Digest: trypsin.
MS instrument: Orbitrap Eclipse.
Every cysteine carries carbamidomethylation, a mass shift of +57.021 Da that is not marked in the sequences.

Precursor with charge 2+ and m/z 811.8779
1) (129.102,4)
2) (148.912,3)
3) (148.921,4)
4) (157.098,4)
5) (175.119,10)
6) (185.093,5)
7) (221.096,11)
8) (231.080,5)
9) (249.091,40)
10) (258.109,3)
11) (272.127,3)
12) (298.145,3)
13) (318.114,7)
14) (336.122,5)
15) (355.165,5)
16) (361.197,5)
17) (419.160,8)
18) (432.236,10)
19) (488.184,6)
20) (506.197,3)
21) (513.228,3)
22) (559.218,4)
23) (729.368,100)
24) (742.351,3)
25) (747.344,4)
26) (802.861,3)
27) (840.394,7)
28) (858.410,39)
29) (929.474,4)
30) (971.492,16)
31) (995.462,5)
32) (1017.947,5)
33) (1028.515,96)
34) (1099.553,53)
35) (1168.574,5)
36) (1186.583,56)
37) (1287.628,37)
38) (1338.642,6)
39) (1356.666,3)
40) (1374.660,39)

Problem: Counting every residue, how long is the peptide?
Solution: 15 residues long.

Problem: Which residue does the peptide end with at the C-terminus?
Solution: It is arginine (R).

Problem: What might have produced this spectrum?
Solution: M(+15.99)TSTSAGLEPAEAWR (firm)

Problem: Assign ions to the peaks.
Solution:
  175.12 y1
  361.20 y2
  432.24 y3
  729.37 y6
  858.41 y7
  971.49 y8
  1028.52 y9
  1099.55 y10
  1186.58 y11
  1287.63 y12
  1374.66 y13
  249.09 b2
  336.12 b3
  840.39 y7-H2O
  1168.57 y11-H2O
  185.09 b2-CH4SO
  231.08 b2-H2O
  318.11 b3-H2O
  419.16 b4-H2O
  221.10 a2

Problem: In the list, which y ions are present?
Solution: y1, y2, y3, y6, y7, y8, y9, y10, y11, y12 and y13.

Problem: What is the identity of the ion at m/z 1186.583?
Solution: Peak m/z 1186.583 -> y11: the last 11 residues (SAGLEPAEAWR), charge 1+.

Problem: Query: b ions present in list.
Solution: b2 and b3.

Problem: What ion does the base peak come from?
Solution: At m/z 729.368 the ion is y6, which denotes the last 6 residues (PAEAWR), charge 1+.